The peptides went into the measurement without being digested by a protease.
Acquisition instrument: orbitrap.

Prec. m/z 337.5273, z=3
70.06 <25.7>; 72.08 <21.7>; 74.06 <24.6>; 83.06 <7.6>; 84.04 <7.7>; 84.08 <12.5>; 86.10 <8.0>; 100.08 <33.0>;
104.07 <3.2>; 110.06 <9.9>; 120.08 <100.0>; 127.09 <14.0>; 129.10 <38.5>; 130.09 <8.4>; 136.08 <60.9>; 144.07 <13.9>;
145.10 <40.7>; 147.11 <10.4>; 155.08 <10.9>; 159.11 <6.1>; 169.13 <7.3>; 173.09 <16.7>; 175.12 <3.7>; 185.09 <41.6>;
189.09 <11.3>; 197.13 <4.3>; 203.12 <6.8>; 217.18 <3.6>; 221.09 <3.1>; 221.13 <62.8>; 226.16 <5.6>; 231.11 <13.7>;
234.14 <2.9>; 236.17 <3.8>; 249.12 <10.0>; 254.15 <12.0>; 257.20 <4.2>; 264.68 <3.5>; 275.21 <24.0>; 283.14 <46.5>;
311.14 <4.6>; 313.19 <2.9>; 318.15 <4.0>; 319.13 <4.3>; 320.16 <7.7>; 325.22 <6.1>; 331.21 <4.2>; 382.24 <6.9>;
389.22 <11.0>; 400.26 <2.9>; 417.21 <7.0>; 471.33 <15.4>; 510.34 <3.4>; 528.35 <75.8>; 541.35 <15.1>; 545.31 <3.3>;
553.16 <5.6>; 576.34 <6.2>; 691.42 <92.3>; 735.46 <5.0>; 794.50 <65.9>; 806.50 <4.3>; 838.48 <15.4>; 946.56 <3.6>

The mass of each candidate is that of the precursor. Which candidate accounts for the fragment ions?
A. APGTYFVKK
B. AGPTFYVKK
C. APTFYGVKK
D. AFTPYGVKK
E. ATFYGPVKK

Candidate E.

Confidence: 99%
Explained peaks: 147.11 (y1), 74.06 (y1 2+), 275.21 (y2), 471.33 (y4), 236.17 (y4 2+), 528.35 (y5), 264.68 (y5 2+), 691.42 (y6), 838.48 (y7), 173.09 (b2), 320.16 (b3), 129.10 (y1-H2O), 130.09 (y1-NH3), 257.20 (y2-H2O), 155.08 (b2-H2O), 145.10 (a2), 169.13 (internal-PV-CO), 197.13 (internal-PV), 221.09 (internal-YG), 221.13 (internal-TF-CO), 231.11 (internal-TF-H2O), 249.12 (internal-TF), 254.15 (internal-GPV), 283.14 (internal-FY-CO), 311.14 (internal-FY), 318.15 (internal-YGP), 325.22 (internal-PVK), 382.24 (internal-GPVK), 417.21 (internal-YGPV), 70.06 (immonium P), 72.08 (immonium V), 84.08 (immonium K-NH3), 120.08 (immonium F), 136.08 (immonium Y)